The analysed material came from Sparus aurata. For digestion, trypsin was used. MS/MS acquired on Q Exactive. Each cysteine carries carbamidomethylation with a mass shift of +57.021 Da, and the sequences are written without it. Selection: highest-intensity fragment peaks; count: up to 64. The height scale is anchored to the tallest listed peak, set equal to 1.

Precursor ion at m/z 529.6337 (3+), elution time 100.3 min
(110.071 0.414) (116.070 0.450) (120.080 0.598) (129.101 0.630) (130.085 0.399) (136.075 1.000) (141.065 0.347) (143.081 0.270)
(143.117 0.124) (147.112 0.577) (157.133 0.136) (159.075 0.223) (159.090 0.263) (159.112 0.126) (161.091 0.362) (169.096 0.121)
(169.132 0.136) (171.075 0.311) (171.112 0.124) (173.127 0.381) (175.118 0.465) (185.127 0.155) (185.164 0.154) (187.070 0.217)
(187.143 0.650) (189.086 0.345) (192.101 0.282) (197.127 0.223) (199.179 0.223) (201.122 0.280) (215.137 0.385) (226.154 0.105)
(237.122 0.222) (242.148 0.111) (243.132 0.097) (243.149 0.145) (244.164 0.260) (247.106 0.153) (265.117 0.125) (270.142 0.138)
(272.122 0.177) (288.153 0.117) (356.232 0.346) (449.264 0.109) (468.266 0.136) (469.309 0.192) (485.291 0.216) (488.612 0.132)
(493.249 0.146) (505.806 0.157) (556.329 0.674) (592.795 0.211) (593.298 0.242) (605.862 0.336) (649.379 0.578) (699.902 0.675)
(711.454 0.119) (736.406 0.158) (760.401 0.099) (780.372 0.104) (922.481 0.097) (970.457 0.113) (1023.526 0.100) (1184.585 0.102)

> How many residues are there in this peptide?
The peptide is 15 residues long.

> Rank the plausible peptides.
STTSVTIADLLPGRR
Match confidence: 99%
Competing matches: none

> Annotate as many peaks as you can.
- a2, 161.091
- b2-H2O, 171.075
- y1, 175.118
- b2, 189.086
- y4++, 243.149
- int. TSV-H2O, 270.142
- b3-H2O, 272.122
- int. TSV, 288.153
- y6++, 356.232
- y8++, 449.264
- y4-NH3, 468.266
- y4, 485.291
- y9++, 505.806
- y10++, 556.329
- y11++, 605.862
- y12++, 649.379
- y13++, 699.902
- y6, 711.454

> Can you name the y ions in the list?
y1, y4, y6, y8, y9, y10, y11, y12 and y13.

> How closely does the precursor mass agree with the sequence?
Theoretical m/z 529.6335; mass error +0.3 ppm.

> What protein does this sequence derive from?
Fibronectin (FN1, A0A671XN03), residues 745 to 759.

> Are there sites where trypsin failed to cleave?
1, located after R14.